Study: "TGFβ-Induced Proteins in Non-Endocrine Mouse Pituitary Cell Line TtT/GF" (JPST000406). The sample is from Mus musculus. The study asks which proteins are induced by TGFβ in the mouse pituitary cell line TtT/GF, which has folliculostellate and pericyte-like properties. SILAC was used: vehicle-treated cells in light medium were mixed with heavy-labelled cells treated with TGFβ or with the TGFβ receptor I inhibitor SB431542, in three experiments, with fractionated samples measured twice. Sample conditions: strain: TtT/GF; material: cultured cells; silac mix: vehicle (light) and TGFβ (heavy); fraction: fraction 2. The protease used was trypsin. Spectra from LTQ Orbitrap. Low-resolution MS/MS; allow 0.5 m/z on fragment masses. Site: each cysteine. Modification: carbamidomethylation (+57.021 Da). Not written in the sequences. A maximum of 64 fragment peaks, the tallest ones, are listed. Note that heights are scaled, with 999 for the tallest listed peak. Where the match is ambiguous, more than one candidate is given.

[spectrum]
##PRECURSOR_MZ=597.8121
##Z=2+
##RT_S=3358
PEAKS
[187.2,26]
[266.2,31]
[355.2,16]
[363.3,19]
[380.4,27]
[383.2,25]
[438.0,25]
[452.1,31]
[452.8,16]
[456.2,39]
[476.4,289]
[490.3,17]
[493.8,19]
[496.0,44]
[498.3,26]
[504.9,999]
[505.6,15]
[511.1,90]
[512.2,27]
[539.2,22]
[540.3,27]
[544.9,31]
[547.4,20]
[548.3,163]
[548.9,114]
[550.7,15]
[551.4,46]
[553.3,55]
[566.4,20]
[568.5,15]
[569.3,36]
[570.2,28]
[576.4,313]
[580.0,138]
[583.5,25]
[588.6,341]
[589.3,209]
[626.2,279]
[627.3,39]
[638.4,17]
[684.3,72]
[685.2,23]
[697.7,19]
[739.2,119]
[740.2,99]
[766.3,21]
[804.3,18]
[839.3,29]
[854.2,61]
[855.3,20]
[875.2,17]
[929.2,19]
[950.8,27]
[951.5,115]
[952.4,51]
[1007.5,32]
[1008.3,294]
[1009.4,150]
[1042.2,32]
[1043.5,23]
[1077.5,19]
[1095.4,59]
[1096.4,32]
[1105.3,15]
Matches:
* VSGPDLDMNLK(+6.02) (0.99)
Calculated mass: 1193.6058 Da
Precursor mass error: +3.3 ppm
Intensity explained: 66%
Bond coverage: 9 of 10
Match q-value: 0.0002
From protein: AHNAK nucleoprotein (Ahnak, E9Q616)
Protein positions: 5077-5087
Species: Mus musculus
Neutral mass: 1193.610 Da
Labelled peaks:
  504.9 y9^2
  588.6 parent-H2O^2
  1008.3 y9
  476.4 y8^2
  626.2 y5
  548.3 y10^2
  1009.4 y9 iso1
  739.2 y6
  951.5 y8
  511.1 y4
  684.3 b7
  854.2 y7
  1095.4 y10
  952.4 y8 iso1
  456.2 b5
  627.3 y5 iso1
  569.3 b6
  1042.2 b10
  1096.4 y10 iso1
  266.2 y2
  512.2 y4 iso1
  438.0 b5-H2O
  685.2 b7 iso1
  855.3 y7 iso1